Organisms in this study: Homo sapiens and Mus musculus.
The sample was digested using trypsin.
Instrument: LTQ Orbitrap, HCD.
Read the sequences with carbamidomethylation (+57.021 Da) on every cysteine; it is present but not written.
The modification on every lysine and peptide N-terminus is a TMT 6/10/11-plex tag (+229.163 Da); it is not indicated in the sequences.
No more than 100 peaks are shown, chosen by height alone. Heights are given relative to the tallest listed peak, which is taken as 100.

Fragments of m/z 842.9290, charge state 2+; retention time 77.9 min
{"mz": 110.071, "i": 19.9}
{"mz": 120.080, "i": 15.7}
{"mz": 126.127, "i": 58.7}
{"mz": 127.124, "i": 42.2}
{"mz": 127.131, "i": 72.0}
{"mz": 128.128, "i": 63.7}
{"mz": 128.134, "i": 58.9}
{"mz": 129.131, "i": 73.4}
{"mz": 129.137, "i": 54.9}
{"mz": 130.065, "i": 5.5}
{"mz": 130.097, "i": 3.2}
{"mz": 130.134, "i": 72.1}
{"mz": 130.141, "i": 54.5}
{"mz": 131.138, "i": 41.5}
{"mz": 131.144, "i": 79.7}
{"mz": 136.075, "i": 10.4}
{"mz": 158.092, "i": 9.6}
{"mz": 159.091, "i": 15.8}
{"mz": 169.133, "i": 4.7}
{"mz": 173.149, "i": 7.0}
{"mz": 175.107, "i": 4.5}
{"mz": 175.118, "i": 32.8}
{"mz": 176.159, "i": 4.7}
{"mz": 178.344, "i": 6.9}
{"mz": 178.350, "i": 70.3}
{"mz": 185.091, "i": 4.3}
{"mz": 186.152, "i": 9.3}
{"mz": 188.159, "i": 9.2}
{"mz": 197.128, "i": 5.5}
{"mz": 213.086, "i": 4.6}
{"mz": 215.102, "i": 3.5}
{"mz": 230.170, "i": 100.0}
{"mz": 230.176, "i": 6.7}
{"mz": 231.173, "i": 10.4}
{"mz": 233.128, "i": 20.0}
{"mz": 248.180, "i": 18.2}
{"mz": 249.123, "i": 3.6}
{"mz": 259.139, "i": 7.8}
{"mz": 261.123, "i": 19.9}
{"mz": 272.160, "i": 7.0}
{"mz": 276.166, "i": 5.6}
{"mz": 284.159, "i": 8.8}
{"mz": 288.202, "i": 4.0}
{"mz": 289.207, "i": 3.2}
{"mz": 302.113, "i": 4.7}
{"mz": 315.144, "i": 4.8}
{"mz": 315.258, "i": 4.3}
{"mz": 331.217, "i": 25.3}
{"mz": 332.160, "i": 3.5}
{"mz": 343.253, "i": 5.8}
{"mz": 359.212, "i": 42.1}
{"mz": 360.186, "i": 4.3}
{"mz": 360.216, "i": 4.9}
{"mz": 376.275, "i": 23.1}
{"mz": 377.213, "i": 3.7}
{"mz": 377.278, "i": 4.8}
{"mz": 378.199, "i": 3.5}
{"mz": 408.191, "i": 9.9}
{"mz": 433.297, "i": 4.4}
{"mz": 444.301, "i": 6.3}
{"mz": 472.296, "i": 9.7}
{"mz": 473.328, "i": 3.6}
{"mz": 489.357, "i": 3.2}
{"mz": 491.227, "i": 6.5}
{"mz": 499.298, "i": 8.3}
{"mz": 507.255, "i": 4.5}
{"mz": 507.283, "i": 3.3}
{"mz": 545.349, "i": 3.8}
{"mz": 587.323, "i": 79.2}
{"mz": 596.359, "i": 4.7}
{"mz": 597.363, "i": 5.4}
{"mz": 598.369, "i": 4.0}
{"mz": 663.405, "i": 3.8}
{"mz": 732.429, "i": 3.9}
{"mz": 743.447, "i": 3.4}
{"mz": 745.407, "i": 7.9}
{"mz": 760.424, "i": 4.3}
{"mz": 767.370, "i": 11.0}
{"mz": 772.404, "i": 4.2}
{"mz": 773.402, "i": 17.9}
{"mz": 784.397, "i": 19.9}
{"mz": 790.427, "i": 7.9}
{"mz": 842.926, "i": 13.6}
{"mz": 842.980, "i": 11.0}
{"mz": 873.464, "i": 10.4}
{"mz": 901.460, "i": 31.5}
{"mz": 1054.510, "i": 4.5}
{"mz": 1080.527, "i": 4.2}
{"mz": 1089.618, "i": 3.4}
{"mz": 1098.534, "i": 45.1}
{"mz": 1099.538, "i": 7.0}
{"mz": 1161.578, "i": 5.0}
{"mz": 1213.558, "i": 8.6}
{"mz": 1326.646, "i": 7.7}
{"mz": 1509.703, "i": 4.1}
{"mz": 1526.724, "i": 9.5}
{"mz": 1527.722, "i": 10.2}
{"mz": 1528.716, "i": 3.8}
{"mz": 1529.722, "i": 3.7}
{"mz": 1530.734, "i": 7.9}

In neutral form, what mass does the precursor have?
1683.843 Da, which is the difference m/z − 1.00728 multiplied by 2.

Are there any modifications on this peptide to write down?
No, nothing to report.

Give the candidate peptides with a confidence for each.
EIDWQPYFTTR, 99%

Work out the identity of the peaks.
175.118 y(1); 276.166 y(2); 377.213 y(3); 784.397 y(6); 1098.534 y(8); 1213.558 y(9); 1326.646 y(10); 359.212 b(1); 472.296 b(2); 587.323 b(3); 773.402 b(4); 901.460 b(5); 1161.578 b(7); 158.092 y(1)-NH3; 259.139 y(2)-NH3; 360.186 y(3)-NH3; 507.255 y(4)-NH3; 767.370 y(6)-NH3; 1080.527 y(8)-H2O; 331.217 a(1); 444.301 a(2); 745.407 a(4); 873.464 a(5); 842.926 parent^2+; 233.128 int(PY-CO); 249.123 int(FT); 261.123 int(PY); 302.113 int(DW); 315.144 int(WQ); 408.191 int(PYF); 120.080 F immonium; 136.075 Y immonium; 159.091 W immonium; 230.170 whole tag; 126.127 reporter; 127.124 reporter; 127.131 reporter; 128.128 reporter; 128.134 reporter; 129.131 reporter; 129.137 reporter; 130.134 reporter; 130.141 reporter; 131.138 reporter; 131.144 reporter; 231.173 whole tag isotope; 360.216 b(1) isotope; 1099.538 y(8) isotope

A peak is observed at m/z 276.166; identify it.
For m/z 276.166, the assignment is y(2): the last 2 residues (TR), charge 1+.